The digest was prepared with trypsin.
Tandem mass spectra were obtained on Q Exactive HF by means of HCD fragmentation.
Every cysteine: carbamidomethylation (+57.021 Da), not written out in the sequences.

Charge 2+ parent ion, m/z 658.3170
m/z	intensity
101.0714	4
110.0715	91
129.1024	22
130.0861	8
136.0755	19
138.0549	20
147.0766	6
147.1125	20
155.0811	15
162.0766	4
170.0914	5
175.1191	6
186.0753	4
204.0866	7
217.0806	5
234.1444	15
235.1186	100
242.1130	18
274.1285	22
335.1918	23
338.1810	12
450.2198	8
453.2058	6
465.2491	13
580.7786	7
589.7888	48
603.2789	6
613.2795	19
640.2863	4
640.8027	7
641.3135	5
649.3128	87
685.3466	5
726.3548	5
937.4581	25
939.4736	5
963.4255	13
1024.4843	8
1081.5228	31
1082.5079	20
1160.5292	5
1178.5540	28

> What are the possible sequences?
HPGSPNLYDTSK [secure, 99%]

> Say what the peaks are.
b2 at 235.1186 | immonium H at 110.0715 | precursor-H2O++ at 649.3128 | y11++ at 589.7888 | y10 at 1081.5228 | y11 at 1178.5540 | y8 at 937.4581 | y3 at 335.1918 | y1-H2O at 129.1024 | b3-H2O at 274.1285 | b10 at 1082.5079 | y1 at 147.1125 | immonium Y at 136.0755 | y5 at 613.2795 | internal PGS at 242.1130 | internal PG at 155.0811 | y2 at 234.1444 | b9-H2O at 963.4255 | y4 at 450.2198 | y9 at 1024.4843 | y1-NH3 at 130.0861 | y11-H2O++ at 580.7786 | internal PNLYD at 603.2789 | internal PGSPN at 453.2058 | internal DT at 217.0806 | y6 at 726.3548 | b7-H2O at 685.3466

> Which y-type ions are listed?
y1, y2, y3, y4, y5, y6, y8, y9, y10 and y11.